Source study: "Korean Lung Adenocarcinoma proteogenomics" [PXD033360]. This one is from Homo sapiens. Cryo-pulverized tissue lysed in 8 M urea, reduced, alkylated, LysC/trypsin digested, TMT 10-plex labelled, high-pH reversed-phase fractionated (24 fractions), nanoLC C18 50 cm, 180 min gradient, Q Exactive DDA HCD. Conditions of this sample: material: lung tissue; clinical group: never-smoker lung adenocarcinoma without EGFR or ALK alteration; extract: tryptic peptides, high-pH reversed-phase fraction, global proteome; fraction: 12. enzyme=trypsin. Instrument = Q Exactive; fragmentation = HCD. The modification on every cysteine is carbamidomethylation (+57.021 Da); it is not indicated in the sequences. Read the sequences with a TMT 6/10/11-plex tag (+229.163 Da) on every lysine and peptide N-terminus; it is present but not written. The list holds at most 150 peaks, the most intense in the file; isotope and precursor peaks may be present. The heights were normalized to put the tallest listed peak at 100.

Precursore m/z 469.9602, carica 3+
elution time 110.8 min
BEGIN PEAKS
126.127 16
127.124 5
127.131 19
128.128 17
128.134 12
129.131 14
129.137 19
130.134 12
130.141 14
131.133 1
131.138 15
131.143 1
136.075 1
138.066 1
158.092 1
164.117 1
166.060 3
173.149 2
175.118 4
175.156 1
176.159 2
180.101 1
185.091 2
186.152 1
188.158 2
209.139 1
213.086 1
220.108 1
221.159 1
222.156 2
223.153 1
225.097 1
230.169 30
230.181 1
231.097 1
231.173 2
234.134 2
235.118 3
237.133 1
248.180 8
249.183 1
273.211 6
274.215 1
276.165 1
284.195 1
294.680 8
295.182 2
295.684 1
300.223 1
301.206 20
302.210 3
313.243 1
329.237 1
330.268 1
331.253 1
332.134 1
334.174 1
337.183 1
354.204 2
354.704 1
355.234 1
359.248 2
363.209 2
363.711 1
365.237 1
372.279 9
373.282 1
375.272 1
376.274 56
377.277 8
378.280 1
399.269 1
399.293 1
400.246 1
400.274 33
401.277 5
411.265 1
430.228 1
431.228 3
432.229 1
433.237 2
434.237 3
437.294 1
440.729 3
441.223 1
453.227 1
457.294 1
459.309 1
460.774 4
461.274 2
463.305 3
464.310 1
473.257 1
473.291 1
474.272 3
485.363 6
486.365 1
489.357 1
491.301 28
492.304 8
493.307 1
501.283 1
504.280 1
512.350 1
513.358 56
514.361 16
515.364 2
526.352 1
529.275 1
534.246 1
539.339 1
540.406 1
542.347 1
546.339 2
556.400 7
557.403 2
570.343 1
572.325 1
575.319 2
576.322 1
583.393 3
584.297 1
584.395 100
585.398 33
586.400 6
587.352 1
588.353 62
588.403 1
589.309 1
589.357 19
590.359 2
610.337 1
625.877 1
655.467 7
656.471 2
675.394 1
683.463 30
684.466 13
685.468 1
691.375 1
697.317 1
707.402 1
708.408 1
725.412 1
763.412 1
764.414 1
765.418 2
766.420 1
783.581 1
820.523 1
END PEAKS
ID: AVLAVHPDK (prob. 99%)
Theoretical neutral mass: 1406.8651 Da
Precursor error: -4.5 ppm
Intensity explained: 89%
Residues the ladder does not order: none
Assigned peaks: 126.127 reporter, 127.124 reporter, 127.131 reporter, 128.128 reporter, 128.134 reporter, 129.131 reporter, 129.137 reporter, 130.134 reporter, 130.141 reporter, 131.133 reporter, 131.138 reporter, 131.143 reporter, 185.091 PD-CO internal, 209.139 VH-CO internal, 213.086 PD internal, 230.169 intact tag, 231.173 intact tag isotope, 235.118 HP internal, 237.133 VH internal, 273.211 a1, 274.215 a1 isotope, 284.195 VLA internal, 294.680 y3^2+, 295.182 y3^2+ isotope, 295.684 y3^2+ 2nd isotope, 301.206 b1, 302.210 b1 isotope, 354.204 y4-H2O^2+, 354.704 y4-H2O^2+ isotope, 359.248 y1-NH3, 363.209 y4^2+, 363.711 y4^2+ isotope, 372.279 a2, 373.282 a2 isotope, 376.274 y1, 377.277 y1 isotope, 378.280 y1 2nd isotope, 400.274 b2, 401.277 b2 isotope, 473.291 y2-H2O, 474.272 y2-NH3, 485.363 a3, 486.365 a3 isotope, 491.301 y2, 492.304 y2 isotope, 493.307 y2 2nd isotope, 513.358 b3, 514.361 b3 isotope, 515.364 b3 2nd isotope, 556.400 a4, 557.403 a4 isotope, 570.343 y3-H2O, 584.395 b4, 585.398 b4 isotope, 586.400 b4 2nd isotope, 588.353 y3, 589.357 y3 isotope, 590.359 y3 2nd isotope, 655.467 a5, 656.471 a5 isotope, 683.463 b5, 684.466 b5 isotope, 685.468 b5 2nd isotope, 707.402 y4-H2O, 725.412 y4, 820.523 b6